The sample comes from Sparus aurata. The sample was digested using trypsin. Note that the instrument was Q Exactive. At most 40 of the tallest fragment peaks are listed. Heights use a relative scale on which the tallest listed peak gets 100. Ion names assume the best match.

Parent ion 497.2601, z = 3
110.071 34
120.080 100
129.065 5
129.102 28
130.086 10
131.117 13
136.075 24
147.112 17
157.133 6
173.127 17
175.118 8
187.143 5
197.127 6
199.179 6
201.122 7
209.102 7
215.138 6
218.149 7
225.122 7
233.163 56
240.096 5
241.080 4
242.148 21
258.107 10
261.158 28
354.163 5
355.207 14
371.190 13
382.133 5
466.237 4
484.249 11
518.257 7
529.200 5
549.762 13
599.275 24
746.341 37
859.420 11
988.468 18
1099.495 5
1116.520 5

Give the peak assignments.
[(147.11, "y1+"), (218.15, "y2+"), (355.21, "y3+"), (484.25, "y4+"), (599.28, "y5+"), (746.34, "y6+"), (859.42, "y7+"), (988.47, "y8+"), (1116.52, "y9+"), (261.16, "b2+"), (129.10, "y1-H2O+"), (130.09, "y1-NH3+"), (201.12, "y2-NH3+"), (466.24, "y4-H2O+"), (1099.50, "y9-NH3+"), (549.76, "y9-H2O++"), (233.16, "a2+"), (209.10, "internal-HA"), (240.10, "internal-QE-H2O"), (242.15, "internal-LQ"), (258.11, "internal-QE"), (371.19, "internal-LQE"), (382.13, "internal-DEH"), (518.26, "internal-FLQE"), (529.20, "internal-FDEH"), (110.07, "immonium H"), (120.08, "immonium F")]

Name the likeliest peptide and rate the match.
IFLQEIFDEHAK
Chance of being right: 99%